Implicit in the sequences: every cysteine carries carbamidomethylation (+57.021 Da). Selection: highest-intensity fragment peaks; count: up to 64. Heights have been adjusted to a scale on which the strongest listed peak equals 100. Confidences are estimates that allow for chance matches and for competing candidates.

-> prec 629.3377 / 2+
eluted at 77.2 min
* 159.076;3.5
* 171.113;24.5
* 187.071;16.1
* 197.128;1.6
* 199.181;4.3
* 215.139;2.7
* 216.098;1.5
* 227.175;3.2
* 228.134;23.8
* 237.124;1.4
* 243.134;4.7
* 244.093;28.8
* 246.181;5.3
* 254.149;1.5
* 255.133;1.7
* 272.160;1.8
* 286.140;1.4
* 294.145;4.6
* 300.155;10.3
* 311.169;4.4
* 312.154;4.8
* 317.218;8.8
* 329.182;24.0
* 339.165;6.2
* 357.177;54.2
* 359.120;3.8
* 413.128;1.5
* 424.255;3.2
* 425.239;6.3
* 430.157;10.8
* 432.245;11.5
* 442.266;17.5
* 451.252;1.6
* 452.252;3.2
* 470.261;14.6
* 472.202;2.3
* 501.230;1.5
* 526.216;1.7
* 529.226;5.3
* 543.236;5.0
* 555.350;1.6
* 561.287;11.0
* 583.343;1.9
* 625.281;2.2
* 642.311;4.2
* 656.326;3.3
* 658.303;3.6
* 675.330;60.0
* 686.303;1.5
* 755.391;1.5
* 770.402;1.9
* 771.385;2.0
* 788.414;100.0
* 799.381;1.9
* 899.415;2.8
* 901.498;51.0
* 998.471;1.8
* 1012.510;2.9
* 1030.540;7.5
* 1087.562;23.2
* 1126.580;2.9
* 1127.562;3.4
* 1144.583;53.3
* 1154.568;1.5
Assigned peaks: 246.181 = y2 +VK, 317.218 = y3 +A, 432.245 = y4 +D, 561.287 = y5 +E, 675.330 = y6 +N, 788.414 = y7 +I, 901.498 = y8 +I, 451.252 = y8 2+, 1030.540 = y9 +E, 1087.562 = y10 +G, 1144.583 = y11 +G, 171.113 = b2 +LG, 228.134 = b3 +G, 357.177 = b4 +E, 470.261 = b5 +I, 583.343 = b6 +I, 658.303 = y6-NH3, 770.402 = y7-H2O, 771.385 = y7-NH3, 1126.580 = y11-H2O, 1127.562 = y11-NH3, 339.165 = b4-H2O, 452.252 = b5-H2O, 329.182 = a4, 442.266 = a5, 555.350 = a6, 159.076 = int GE-CO, 187.071 = int GE, 199.181 = int II-CO, 215.139 = int EI-CO, 216.098 = int NE-CO, 227.175 = int II, 243.134 = int EI, 244.093 = int NE, 286.140 = int DAV, 300.155 = int GEI, 359.120 = int NED, 430.157 = int NEDA, 472.202 = int INED
Ranking:
- LGGEIINEDAVK, 0.99
Modifications: none; Chemical formula: C54H92N14O20; Mass error: -0.3 ppm; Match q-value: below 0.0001; From protein: FAD dependent oxidoreductase domain-containing protein (aq_707, O66924); Protein positions: 163-174; Neutral mass: 1256.661 Da

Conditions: Derived from Aquifex aeolicus. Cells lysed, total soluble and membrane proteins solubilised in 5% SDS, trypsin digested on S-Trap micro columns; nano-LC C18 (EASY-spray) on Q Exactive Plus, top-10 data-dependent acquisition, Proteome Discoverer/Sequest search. Conditions of this sample: strain: VF5; material: cells; medium: SME mineral medium with H2/CO2 and thiosulfate; time: late exponential phase; extract: soluble fraction. The peptides result from digestion with trypsin. Fragmentation | HCD.